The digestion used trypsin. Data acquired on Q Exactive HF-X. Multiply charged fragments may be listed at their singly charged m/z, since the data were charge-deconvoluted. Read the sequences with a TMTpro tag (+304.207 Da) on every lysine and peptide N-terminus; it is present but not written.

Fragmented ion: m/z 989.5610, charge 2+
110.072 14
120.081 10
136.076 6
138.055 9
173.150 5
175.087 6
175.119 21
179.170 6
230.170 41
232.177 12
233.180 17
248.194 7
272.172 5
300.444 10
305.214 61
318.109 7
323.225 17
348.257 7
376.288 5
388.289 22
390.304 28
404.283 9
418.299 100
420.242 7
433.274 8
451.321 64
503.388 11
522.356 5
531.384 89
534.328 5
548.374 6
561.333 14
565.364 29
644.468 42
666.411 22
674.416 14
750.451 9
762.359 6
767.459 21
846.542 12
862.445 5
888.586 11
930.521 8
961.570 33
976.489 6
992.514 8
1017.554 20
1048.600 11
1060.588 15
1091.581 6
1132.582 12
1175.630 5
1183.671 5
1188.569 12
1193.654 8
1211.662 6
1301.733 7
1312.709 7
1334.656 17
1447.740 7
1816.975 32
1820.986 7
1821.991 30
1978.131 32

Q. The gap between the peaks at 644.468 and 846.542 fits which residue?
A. Measured gap 202.074 versus residue mass 202.074: a match to tryptophan (W) with oxidation.

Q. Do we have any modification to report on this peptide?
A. Yes. Present: oxidation on W4.

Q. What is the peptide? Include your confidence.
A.
1. LIIW(+15.99)DSYTTNK, 0.90

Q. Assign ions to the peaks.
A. y1 = 451.321 | y2 = 565.364 | y3 = 666.411 | y4 = 767.459 | y5 = 930.521 | y6 = 1017.554 | y7 = 1132.582 | y8 = 1334.656 | y9 = 1447.740 | b1 = 418.299 | b2 = 531.384 | b3 = 644.468 | b4 = 846.542 | b5 = 961.570 | b6 = 1048.600 | b7 = 1211.662 | b8 = 1312.709 | b7-H2O = 1193.654 | a1 = 390.304 | a2 = 503.388 | a7 = 1183.671 | int. W(+15.99)D = 318.109 | Y immonium = 136.076 | whole tag = 305.214

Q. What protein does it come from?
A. Guanine nucleotide-binding protein G(I)/G(S)/G(T) subunit beta-2 (GNB2, P62879), residues 79 to 89; it is shared, with other genes numbering 2.

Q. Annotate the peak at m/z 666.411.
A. The ion y3 accounts for m/z 666.411: the last 3 residues (TNK), charge 1+.

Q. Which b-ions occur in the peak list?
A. b1, b2, b3, b4, b5, b6, b7 and b8.